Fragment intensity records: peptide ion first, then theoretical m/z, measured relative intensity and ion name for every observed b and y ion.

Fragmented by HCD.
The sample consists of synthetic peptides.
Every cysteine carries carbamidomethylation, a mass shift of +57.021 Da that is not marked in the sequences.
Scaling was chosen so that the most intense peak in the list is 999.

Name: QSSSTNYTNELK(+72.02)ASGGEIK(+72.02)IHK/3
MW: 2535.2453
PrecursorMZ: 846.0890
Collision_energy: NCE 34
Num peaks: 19
147.1128 175 y1
216.0979 223 b2
284.1717 385 y2
303.1299 83 b3
355.7316 49 y5++
397.2558 173 y3
477.2744 70 y8++
520.7904 114 y9++
597.3719 233 y4
656.3670 62 y11++
710.4559 112 y5
839.4985 47 y6
896.5200 116 y7
953.5414 447 y8
1040.5735 967 y9
1111.6106 999 y10
1225.5331 184 b11
1311.7267 416 y11
1424.8108 82 y12

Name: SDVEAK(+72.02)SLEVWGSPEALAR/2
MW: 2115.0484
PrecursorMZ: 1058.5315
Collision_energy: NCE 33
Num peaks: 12
175.1190 758 y1
203.0663 244 b2
656.3726 157 y6
789.3625 999 b7
800.4261 330 y8
902.4465 157 b8
957.5020 217 y17++
986.5054 718 y9
1085.5739 251 y10
1214.6165 319 y11
1327.7004 335 y12
1414.7325 459 y13

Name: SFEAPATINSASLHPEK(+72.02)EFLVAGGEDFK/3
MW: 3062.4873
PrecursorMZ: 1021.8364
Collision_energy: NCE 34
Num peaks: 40
147.1128 101 y1
235.1077 999 b2
294.1812 335 y2
298.1397 9 y5++
364.1503 581 b3
409.2082 113 y3
435.1874 110 b4
532.2402 26 b5
538.2507 50 y4
595.2722 115 y5
603.2773 13 b6
652.2937 331 y6
704.3250 30 b7
706.3588 27 y12++
723.3308 461 y7
817.4091 37 b8
819.4065 75 y14++
822.3992 222 y8
887.9360 48 y15++
935.4833 121 y9
987.9940 26 y17++
991.4787 12 b18++
1023.5126 30 y18++
1067.0286 48 y19++
1082.5516 120 y10
1124.0500 110 y20++
1180.5920 66 y21++
1211.5942 89 y11
1231.1160 75 y22++
1266.6345 49 y23++
1315.1609 210 y24++
1350.6794 39 y25++
1411.7103 73 y12
1415.2007 15 y26++
1426.6962 24 b14
1540.7529 37 y13
1637.8058 503 y14
1774.8646 69 y15
1887.9487 21 y16
1974.9807 22 y17

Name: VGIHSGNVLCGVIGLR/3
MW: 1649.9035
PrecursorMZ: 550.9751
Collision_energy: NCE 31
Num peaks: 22
175.1190 999 y1
288.2030 165 y2
333.1719 92 b7++
345.2245 719 y3
382.7061 187 b8++
387.7182 27 y7++
407.2401 15 b4
444.2602 92 y8++
458.3085 881 y4
494.2722 110 b5
557.3770 231 y5
579.3266 152 y11++
614.3984 867 y6
665.3365 541 b7
691.3721 47 y13++
764.4050 586 b8
774.4291 939 y7
776.4249 65 y15++
877.4890 351 b9
1037.5197 20 b10
1094.5411 171 b11
1193.6095 19 b12

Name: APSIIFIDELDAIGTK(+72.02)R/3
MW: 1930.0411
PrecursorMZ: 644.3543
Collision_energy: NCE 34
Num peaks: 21
169.0972 20 b2
175.1190 209 y1
238.6450 11 y3++
256.1292 28 b3
323.6978 34 y5++
369.2133 60 b4
375.2350 44 y2
476.2827 97 y3
482.2973 104 b5
533.3042 999 y4
629.3657 89 b6
646.3882 266 y5
717.4254 162 y6
742.4498 70 b7
832.4523 235 y7
857.4767 79 b8
945.5364 28 y8
986.5193 77 b9
1074.5790 11 y9
1189.6060 16 y10
1214.6304 72 b11

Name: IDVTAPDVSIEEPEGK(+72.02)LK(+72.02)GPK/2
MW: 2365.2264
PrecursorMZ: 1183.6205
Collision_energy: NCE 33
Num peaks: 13
147.1128 167 y1
229.1183 339 b2
301.1870 235 y3
328.1867 95 b3
429.2344 162 b4
501.3031 374 y4
614.3872 201 y5
871.5247 213 y7
1097.6201 999 y9
1226.6627 302 y10
1355.7053 466 y11
1555.8214 346 y13
1866.9695 474 y16

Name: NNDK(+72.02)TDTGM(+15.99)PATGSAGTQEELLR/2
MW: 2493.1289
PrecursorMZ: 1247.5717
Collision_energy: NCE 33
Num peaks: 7
175.1190 162 y1
229.0931 85 b2
344.1201 137 b3
530.3297 113 y4
1160.5906 280 y11
1261.6383 205 y12
1429.7281 999 y14

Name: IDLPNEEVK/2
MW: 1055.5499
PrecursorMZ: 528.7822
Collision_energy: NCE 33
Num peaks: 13
147.1128 102 y1
229.1183 470 b2
246.1812 89 y2
342.2024 29 b3
358.1847 200 y6++
375.2238 35 y3
414.7267 44 y7++
504.2664 51 y4
618.3093 109 y5
682.3406 33 b6
715.3621 999 y6
828.4462 282 y7
943.4731 356 y8

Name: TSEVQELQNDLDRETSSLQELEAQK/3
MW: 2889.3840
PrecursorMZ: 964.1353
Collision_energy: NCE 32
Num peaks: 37
147.1128 176 y1
189.0870 420 b2
275.1714 186 y2
318.1296 999 b3
346.2085 460 y3
417.1980 455 b4
475.2511 228 y4
523.2798 23 y9++
545.2566 63 b5
588.3351 219 y5
617.3197 26 y11++
674.2991 166 b6
717.3777 132 y6
759.8915 122 y13++
787.3832 77 b7
817.4050 38 y14++
845.4363 196 y7
873.9471 289 y15++
879.9106 18 b15++
931.4605 29 y16++
958.5204 76 y8
988.4820 280 y17++
1023.4847 18 b18++
1029.4847 15 b9
1052.5112 482 y18++
1109.0533 594 y19++
1132.5845 150 y10
1144.5117 73 b10
1173.5746 817 y20++
1233.6321 125 y11
1237.6039 464 y21++
1257.5957 5 b11
1287.1381 275 y22++
1351.6594 69 y23++
1372.6465 28 b24++
1395.1754 34 y24++
1758.8141 49 b15

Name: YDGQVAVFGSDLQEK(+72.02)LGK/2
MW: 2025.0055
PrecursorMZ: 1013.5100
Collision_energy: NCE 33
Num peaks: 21
147.1128 173 y1
204.1343 226 y2
279.0975 567 b2
317.2183 209 y3
336.1190 183 b3
464.1776 513 b4
517.3344 448 y4
563.2460 182 b5
634.2831 192 b6
646.3770 307 y5
733.3515 78 b7
774.4356 144 y6
887.5197 280 y7
1002.5466 109 y8
1024.4734 37 b10
1089.5786 162 y9
1146.6001 586 y10
1293.6685 999 y11
1392.7369 412 y12
1463.7740 495 y13
1562.8424 100 y14

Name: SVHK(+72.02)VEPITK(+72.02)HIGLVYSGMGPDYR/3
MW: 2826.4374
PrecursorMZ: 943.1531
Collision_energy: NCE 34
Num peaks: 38
175.1190 98 y1
187.1077 13 b2
324.1666 435 b3
338.1823 999 y2
425.2269 11 b7++
524.2827 412 b4
550.2620 28 y4
607.2834 67 y5
623.3511 249 b5
632.3508 15 b10++
700.8802 109 b11++
738.3239 39 y6
752.3937 272 b6
757.4223 39 b12++
782.8824 52 y14++
785.9330 92 b13++
795.3454 99 y7
842.4750 47 b14++
882.3774 174 y8
882.9406 20 y15++
892.0093 17 b15++
933.4644 29 y16++
962.5306 55 b8
1038.5327 153 y18++
1045.4408 363 y9
1045.5676 61 b18++
1063.5782 50 b9
1103.0541 36 y19++
1144.5092 267 y10
1152.5883 137 y20++
1252.6464 69 y21++
1257.5933 107 y11
1263.6943 123 b10
1314.6147 864 y12
1427.6987 306 y13
1564.7577 164 y14
1764.8738 21 y15
1865.9214 26 y16

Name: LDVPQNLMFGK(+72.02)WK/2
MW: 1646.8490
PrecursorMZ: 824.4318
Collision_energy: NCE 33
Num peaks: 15
147.1128 258 y1
229.1183 569 b2
328.1867 81 b3
333.1921 333 y2
533.3082 141 y3
553.2980 57 b5
590.3297 452 y4
660.8421 725 y10++
710.3763 61 y11++
737.3981 609 y5
868.4386 796 y6
981.5226 376 y7
1095.5656 999 y8
1223.6241 241 y9
1320.6769 723 y10